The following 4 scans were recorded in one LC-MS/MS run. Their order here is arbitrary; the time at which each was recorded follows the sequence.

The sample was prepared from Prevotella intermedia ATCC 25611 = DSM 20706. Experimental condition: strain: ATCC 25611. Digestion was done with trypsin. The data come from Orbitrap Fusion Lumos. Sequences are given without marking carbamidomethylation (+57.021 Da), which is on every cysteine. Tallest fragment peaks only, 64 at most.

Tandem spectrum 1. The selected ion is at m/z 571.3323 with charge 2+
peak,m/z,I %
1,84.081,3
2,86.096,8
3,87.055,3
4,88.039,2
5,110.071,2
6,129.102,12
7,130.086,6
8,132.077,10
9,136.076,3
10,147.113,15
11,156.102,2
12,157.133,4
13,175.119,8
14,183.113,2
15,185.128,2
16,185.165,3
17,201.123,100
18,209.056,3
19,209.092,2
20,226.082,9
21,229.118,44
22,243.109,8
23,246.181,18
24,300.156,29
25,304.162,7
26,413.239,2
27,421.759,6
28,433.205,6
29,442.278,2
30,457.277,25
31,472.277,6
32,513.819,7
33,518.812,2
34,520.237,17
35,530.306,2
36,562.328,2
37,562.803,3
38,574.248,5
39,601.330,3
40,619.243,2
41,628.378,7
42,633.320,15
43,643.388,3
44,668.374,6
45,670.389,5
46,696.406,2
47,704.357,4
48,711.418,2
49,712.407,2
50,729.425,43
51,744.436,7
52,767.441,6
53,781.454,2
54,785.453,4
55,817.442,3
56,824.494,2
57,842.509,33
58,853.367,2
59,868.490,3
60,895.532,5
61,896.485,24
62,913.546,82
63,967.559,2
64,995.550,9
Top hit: DIAITRPEVK
Confidence: 99%
Peak assignments: 84.08 immonium K-NH3 | 86.10 immonium L/I | 88.04 a1+ | 129.10 y1-H2O+ | 130.09 y1-NH3+ | 147.11 y1+ | 157.13 internal-IA-CO | 185.13 internal-IA | 201.12 a2+ | 229.12 b2+ | 246.18 y2+ | 300.16 b3+ | 413.24 b4+ | 421.76 y7++ | 442.28 internal-AITR | 457.28 y8++ | 472.28 y4+ | 513.82 y9++ | 562.33 precursor-H2O++ | 628.38 y5+ | 670.39 b6+ | 711.42 y6-H2O+ | 729.43 y6+ | 767.44 b7+ | 824.49 y7-H2O+ | 842.51 y7+ | 868.49 a8+ | 895.53 y8-H2O+ | 896.49 b8+ | 913.55 y8+ | 967.56 a9+ | 995.55 b9+
RT (min): 26.8

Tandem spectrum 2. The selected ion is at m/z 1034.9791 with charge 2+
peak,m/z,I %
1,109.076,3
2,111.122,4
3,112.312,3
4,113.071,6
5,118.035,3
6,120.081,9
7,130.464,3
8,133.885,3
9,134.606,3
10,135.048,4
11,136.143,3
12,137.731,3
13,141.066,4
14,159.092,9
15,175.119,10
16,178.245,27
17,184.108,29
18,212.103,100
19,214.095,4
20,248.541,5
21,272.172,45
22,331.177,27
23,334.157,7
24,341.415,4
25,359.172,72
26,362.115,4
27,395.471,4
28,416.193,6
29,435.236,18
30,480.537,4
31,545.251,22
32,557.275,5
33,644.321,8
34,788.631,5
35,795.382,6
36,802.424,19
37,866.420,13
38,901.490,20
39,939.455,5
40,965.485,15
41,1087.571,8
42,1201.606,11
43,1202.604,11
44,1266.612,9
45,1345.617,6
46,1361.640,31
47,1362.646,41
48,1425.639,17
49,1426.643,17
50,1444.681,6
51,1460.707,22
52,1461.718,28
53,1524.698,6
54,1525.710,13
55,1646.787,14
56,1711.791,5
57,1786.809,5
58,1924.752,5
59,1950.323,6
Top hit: [Delta:H(2)C(2)]-NAFWVCNWVANM[Oxidation]VYPR
Confidence: 90%
Peak assignments: 113.07 a1+ | 120.08 immonium F | 141.07 b1+ | 159.09 immonium W | 175.12 y1+ | 184.11 a2+ | 212.10 b2+ | 272.17 y2+ | 331.18 a3+ | 334.16 internal-FW | 359.17 b3+ | 435.24 y3+ | 545.25 b4+ | 644.32 b5+ | 795.38 y6+ | 802.42 y7-CH4SO+ | 866.42 y7+ | 901.49 y8-CH4SO+ | 965.49 y8+ | 1087.57 y9-CH4SO+ | 1201.61 y10-CH4SO+ | 1202.60 y10-CH4SO+ 13C | 1361.64 y11-CH4SO+ | 1362.65 y11-CH4SO+ 13C | 1425.64 y11+ | 1426.64 y11+ 13C | 1460.71 y12-CH4SO+ | 1461.72 y12-CH4SO+ 13C | 1524.70 y12+ | 1646.79 y13-CH4SO+
RT (min): 59.2

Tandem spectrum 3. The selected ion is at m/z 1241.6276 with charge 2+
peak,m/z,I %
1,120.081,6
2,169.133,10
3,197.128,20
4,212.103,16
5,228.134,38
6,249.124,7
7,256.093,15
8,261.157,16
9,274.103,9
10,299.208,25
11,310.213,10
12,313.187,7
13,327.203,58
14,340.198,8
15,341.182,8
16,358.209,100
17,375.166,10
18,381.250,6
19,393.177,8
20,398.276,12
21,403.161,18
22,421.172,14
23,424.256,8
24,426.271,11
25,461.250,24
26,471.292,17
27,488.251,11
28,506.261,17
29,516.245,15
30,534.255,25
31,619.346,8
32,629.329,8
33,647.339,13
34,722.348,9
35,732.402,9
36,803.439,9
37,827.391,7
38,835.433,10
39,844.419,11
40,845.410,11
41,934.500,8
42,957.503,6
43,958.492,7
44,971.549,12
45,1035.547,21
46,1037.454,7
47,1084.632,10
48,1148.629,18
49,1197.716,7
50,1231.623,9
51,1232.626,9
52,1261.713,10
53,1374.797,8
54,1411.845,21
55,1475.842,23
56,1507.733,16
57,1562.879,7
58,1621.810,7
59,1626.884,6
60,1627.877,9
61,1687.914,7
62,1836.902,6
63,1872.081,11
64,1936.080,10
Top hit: N[Deamidated]GTFLLNTIFEGEELANFIPNK
Confidence: 98%
Peak assignments: 120.08 immonium F | 256.09 b3-H2O+ | 261.16 y2+ | 274.10 b3+ | 340.20 y3-H2O+ | 341.18 y3-NH3+ | 358.21 y3+ | 393.18 a4+ | 403.16 b4-H2O+ | 421.17 b4+ | 471.29 y4+ | 506.26 a5+ | 516.25 b5-H2O+ | 534.26 b5+ | 619.35 a6+ | 629.33 b6-H2O+ | 647.34 b6+ | 732.40 y6+ | 803.44 y7+ | 844.42 b8-H2O+ | 845.41 b8-NH3+ | 957.50 b9-H2O+ | 958.49 b9-NH3+ | 1231.62 y11+ | 1232.63 precursor-H2O++ | 1507.73 y13+
RT (min): 72.7

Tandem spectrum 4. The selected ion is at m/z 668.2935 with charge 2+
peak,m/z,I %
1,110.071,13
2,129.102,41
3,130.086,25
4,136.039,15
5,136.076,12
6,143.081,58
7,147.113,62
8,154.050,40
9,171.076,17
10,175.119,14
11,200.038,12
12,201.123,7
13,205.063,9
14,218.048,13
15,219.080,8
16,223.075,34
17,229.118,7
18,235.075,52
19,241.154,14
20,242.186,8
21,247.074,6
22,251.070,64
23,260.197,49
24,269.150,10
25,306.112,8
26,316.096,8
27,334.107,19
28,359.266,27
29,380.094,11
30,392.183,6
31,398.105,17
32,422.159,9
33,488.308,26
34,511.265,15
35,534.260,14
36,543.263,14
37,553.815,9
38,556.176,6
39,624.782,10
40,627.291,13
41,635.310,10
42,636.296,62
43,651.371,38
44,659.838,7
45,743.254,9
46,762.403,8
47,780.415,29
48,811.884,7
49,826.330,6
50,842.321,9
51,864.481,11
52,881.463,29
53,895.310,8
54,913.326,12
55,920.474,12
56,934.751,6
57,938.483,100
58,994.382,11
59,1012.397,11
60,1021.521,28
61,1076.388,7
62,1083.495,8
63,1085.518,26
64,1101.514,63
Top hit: SM[Dioxidation]M[Oxidation]GTEYEVIK
Confidence: 90%
Peak assignments: 129.10 y1-H2O+ | 130.09 y1-NH3+ | 136.08 immonium Y | 147.11 y1+ | 201.12 internal-EV-CO | 205.06 internal-M[Oxidation]G | 223.08 a2+ | 229.12 internal-EV | 242.19 y2-H2O+ | 251.07 b2+ | 260.20 y2+ | 306.11 internal-M[Oxidation]GT | 334.11 b3-CH4SO+ | 359.27 y3+ | 380.09 b3-H2O+ | 392.18 internal-YEV | 398.11 b3+ | 422.16 internal-EYE | 488.31 y4+ | 511.27 y9-CH4SO++ | 534.26 y9-H2O++ | 543.26 y9++ | 556.18 b5+ | 624.78 y10++ | 636.30 precursor-CH4SO++ | 651.37 y5+ | 762.40 y6-H2O+ | 780.42 y6+ | 881.46 y7+ | 913.33 b8-CH4SO+ | 920.47 y8-H2O+ | 938.48 y8+ | 1012.40 b9-CH4SO+ | 1021.52 y9-CH4SO+ | 1076.39 b9+ | 1085.52 y9+
RT (min): 27.4